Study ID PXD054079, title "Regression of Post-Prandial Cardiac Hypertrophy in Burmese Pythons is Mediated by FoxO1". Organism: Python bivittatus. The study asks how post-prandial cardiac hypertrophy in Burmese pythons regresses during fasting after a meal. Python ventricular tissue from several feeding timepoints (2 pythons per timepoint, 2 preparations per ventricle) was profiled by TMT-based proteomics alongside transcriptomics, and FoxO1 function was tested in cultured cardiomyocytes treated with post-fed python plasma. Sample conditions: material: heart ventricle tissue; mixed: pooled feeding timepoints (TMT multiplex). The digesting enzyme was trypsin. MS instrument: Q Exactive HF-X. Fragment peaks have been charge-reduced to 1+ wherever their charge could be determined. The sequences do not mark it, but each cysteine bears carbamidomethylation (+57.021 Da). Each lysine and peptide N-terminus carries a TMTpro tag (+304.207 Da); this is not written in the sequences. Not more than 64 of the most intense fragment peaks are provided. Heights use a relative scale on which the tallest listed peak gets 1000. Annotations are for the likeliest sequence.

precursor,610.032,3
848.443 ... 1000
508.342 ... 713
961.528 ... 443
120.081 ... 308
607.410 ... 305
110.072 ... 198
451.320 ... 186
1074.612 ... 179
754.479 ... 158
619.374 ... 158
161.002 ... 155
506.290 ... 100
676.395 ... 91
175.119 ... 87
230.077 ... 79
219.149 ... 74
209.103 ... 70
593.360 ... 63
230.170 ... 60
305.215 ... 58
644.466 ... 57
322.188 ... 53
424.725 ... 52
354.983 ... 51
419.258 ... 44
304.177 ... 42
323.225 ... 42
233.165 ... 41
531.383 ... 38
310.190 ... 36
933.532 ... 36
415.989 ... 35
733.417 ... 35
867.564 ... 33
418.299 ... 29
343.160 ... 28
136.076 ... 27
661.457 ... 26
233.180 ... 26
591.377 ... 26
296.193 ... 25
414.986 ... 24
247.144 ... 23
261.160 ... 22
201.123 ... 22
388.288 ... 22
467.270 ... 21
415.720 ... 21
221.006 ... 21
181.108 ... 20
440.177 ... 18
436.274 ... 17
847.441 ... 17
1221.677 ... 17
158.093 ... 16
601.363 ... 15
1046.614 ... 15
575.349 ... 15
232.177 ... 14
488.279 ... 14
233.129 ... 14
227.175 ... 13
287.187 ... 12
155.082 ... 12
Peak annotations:
* 451.320 = y1 +K
* 508.342 = y2 +G
* 607.410 = y3 +V
* 754.479 = y4 +F
* 867.564 = y5 +L
* 419.258 = b1 +N
* 506.290 = b2 +S
* 619.374 = b3 +L
* 676.395 = b4 +G
* 733.417 = b5 +G
* 848.443 = b6 +D
* 961.528 = b7 +I
* 1074.612 = b8 +L
* 1221.677 = b9 +F
* 488.279 = b2-H2O
* 601.363 = b3-H2O
* 591.377 = a3
* 933.532 = a7
* 1046.614 = a8
* 201.123 = int SL
* 219.149 = int FV-CO
* 227.175 = int IL
* 230.077 = int GGD
* 233.165 = int LF-CO
* 247.144 = int FV
* 261.160 = int LF
* 343.160 = int LGGD
* 120.081 = immonium F
* 305.215 = whole tag
Hits: {"NSLGGDILFVGK": "near certain, 99%"}
Calculated mass: 1827.0751 Da | Explained intensity: 75% | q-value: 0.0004 | Organism: Python bivittatus